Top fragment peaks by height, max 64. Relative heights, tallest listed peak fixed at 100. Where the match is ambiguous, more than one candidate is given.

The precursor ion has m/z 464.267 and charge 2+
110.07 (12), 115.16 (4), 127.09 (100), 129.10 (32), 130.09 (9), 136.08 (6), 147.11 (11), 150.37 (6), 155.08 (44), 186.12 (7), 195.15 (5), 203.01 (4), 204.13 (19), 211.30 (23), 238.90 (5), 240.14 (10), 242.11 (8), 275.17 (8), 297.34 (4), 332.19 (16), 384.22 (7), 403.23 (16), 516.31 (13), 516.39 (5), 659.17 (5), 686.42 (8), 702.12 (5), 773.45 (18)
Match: GPSGLLAGAGK 99%
PTMs: none
Theoretical neutral mass: 926.5185 Da
Matched intensity: 75%
Bonds covered: 8 of 10
Taxon: Cupriavidus necator
Annotation:
110.07 12 unknown
115.16 4 unknown
127.09 100 a2
129.10 32 y1-H2O
130.09 9 y1-NH3
136.08 6 unknown
147.11 11 y1
150.37 6 unknown
155.08 44 b2
186.12 7 y2-H2O
195.15 5 unknown
203.01 4 unknown
204.13 19 y2
211.30 23 unknown
238.90 5 unknown
240.14 10 unknown
242.11 8 b3
275.17 8 y3
297.34 4 unknown
332.19 16 y4
384.22 7 unknown
403.23 16 y5
516.31 13 y6
516.39 5 unknown
659.17 5 unknown
686.42 8 y8
702.12 5 unknown
773.45 18 y9

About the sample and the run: Source species: Cupriavidus necator H16. Biotinylated promoter DNA on streptavidin magnetic beads pulled down proteins from French-press lysates. Eluates were separated by SDS-PAGE, then in-gel reduced, alkylated and trypsin-digested, and desalted on C18 StageTips. Analysis used a 50 cm C18 nanoLC column on a Q Exactive HF, DDA top10 HCD. Experimental condition: strain: Re2058/pCB113 (derived from H16); material: promoter pull-down eluate from crude protein extract; medium: mineral salts medium with canola oil and urea; treatment: promoter DNA pull-down. Digestion enzyme: trypsin. Note that the instrument was Q Exactive HF. Where isotope peaks gave a fragment's charge, it was converted to its singly charged m/z.